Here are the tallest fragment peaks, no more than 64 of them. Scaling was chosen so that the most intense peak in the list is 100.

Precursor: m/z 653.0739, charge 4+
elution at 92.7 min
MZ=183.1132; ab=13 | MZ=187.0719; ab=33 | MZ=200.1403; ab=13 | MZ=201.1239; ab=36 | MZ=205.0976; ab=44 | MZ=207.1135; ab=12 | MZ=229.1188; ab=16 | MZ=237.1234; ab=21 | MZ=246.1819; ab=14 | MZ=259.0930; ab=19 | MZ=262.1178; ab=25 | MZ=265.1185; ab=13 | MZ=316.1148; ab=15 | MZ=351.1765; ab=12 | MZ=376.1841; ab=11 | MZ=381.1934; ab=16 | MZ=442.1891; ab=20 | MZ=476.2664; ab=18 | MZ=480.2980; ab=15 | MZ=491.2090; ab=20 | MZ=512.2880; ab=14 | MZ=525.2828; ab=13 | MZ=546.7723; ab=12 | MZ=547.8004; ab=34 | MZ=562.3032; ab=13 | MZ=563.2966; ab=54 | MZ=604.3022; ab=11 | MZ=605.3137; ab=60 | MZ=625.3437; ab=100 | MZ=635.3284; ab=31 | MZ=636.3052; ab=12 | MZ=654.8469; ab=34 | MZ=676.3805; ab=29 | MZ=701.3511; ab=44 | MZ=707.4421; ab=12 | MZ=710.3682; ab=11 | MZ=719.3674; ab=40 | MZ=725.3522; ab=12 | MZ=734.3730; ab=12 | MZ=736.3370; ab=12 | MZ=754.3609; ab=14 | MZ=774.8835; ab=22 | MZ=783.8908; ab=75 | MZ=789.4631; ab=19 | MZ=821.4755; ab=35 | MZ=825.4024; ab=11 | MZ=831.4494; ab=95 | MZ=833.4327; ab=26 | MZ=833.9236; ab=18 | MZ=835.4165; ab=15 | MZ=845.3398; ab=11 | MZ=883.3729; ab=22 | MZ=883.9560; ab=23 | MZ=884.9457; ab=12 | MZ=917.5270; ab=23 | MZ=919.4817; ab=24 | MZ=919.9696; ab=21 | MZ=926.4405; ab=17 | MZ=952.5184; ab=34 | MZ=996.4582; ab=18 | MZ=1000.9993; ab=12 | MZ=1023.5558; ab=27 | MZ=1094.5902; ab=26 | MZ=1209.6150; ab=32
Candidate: GFGFVTYATVEEVDAAMNARPHKV
Probability: 99%
Other possibilities: none
Precursor error: -3.0 ppm
Intensity explained: 53%
Backbone bonds with an ion: 17 of 23
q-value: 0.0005
Termini: one end was not made by the enzyme
Labelled peaks:
int. VT-H2O 183.1132
int. DA 187.0719
int. VT 201.1239
b2 205.0976
int. VE 229.1188
int. TY-CO 237.1234
y2 246.1819
int. EE 259.0930
b3 262.1178
int. TY 265.1185
y4 480.2980
y10^2+ 547.8004
y11^2+ 605.3137
y12^2+ 654.8469
y19^3+ 701.3511
y13-H2O^2+ 710.3682
y13^2+ 719.3674
y20^3+ 734.3730
b7-H2O 754.3609
y14-H2O^2+ 774.8835
y14^2+ 783.8908
y7 821.4755
b8-H2O 825.4024
y15^2+ 833.4327
y16^2+ 883.9560
b9-H2O 926.4405
y8 952.5184
y18^2+ 1000.9993
y9 1023.5558
y10 1094.5902
y11 1209.6150

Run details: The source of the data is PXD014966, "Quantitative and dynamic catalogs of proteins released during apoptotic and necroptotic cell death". Species of origin: Homo sapiens. Recorded for this sample: treatment: vehicle (DMSO); time: 7 h; method: label-free. Enzyme used for proteolysis: trypsin. The method of fragmentation was HCD.